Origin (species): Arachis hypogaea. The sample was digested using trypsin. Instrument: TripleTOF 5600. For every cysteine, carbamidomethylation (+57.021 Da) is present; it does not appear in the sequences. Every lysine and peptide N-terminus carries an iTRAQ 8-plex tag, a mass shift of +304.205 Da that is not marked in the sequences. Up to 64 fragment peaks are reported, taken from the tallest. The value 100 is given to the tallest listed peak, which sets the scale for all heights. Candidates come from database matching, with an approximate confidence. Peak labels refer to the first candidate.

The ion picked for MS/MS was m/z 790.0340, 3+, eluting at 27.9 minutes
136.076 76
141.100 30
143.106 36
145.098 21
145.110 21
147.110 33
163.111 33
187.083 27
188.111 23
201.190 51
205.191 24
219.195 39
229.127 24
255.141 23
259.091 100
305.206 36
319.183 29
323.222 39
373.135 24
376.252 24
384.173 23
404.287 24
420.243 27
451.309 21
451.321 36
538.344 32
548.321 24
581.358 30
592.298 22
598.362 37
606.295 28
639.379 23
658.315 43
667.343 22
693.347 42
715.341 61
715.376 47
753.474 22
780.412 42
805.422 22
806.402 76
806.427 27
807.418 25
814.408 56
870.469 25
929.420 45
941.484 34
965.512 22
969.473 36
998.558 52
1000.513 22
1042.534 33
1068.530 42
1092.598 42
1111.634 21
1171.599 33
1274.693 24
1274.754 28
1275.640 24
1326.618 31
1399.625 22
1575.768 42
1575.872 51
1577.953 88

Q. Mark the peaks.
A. y5 658.32 | y6 715.34 | y7 814.41 | y8 929.42 | y9 1042.53 | y10 1171.60 | y12 1399.63 | b1 420.24 | b3 606.30 | b4 693.35 | b5 806.43 | b6 969.47 | b7 1068.53 | b9 1326.62 | y2-NH3 255.14 | a6 941.48 | Imm-Y 136.08 | b5 isotope 807.42

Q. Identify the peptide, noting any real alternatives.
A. DADSLYVEEIDVGEEQPR
ID confidence: 99%

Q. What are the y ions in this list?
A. y5, y6, y7, y8, y9, y10 and y12.

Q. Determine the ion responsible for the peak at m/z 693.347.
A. Peak m/z 693.347 -> b4: the first 4 residues (DADS), charge 1+.

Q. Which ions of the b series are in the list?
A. b1, b3, b4, b5, b6, b7 and b9.